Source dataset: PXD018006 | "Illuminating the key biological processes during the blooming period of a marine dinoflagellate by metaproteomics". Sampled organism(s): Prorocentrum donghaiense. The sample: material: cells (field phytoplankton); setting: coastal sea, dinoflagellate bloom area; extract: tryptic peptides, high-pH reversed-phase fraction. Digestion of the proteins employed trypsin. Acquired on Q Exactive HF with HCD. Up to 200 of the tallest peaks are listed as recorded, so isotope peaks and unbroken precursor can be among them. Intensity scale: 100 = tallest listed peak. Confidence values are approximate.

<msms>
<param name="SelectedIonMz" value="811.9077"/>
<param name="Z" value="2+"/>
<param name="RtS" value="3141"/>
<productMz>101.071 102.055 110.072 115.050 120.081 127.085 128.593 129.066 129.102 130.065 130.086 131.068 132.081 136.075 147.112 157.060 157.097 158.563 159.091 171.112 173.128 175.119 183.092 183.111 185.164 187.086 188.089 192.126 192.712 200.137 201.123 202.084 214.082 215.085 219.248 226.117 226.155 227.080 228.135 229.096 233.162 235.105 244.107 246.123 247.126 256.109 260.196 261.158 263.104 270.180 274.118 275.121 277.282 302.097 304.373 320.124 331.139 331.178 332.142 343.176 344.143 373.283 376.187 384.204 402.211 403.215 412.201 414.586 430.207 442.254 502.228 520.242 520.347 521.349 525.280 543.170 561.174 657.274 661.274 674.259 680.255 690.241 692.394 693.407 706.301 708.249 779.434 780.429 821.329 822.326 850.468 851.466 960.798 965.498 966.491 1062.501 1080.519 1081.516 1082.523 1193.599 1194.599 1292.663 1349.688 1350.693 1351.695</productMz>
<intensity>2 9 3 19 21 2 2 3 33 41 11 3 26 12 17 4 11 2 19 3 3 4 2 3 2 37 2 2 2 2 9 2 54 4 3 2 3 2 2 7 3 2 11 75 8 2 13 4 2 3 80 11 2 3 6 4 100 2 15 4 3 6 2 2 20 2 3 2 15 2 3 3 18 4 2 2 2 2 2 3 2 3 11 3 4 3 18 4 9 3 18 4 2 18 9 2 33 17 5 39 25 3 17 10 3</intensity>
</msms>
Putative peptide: SWGVLDDASGDFLLK
Reliability: very high, 99%
Alternatives: n/a
Chemical formula: C74H111N17O24; Calculated monoisotopic mass: 1621.7988 Da; Precursor mass error: +1.3 ppm; Matched intensity: 68%; Cleavages seen: 12 of 14; From protein: Uncharacterized protein (PCOR1329_LOCUS20268, A0ABN9RG85); Neutral mass: 1621.801 Da
Fragment ions: immonium F (120.08) | y1-H2O (129.10) | y1-NH3 (130.09) | y1 (147.11) | internal GV (157.10) | immonium W (159.09) | internal FL-CO (233.16) | internal DF-CO (235.11) | internal WG (244.11) | a2 (246.12) | a2 isotope (247.13) | b2-H2O (256.11) | y2 (260.20) | internal FL (261.16) | internal DF (263.10) | internal GVL (270.18) | b2 (274.12) | b2 isotope (275.12) | internal DDA (302.10) | internal GDF (320.12) | b3 (331.14) | b3 isotope (332.14) | internal WGV (343.18) | internal LDD (344.14) | y3 (373.28) | internal DFL (376.19) | a4 (402.21) | a4 isotope (403.22) | b4-H2O (412.20) | b4 (430.21) | y4 (520.35) | y4 isotope (521.35) | b5-H2O (525.28) | y6 (692.39) | y7 (779.43) | y8 (850.47) | y8 isotope (851.47) | y9 (965.50) | y10-H2O (1062.50) | y10 (1080.52) | y10 isotope (1081.52) | y10 2nd isotope (1082.52) | y11 (1193.60) | y11 isotope (1194.60) | y12 (1292.66) | y13 (1349.69) | y13 isotope (1350.69) | y13 2nd isotope (1351.70)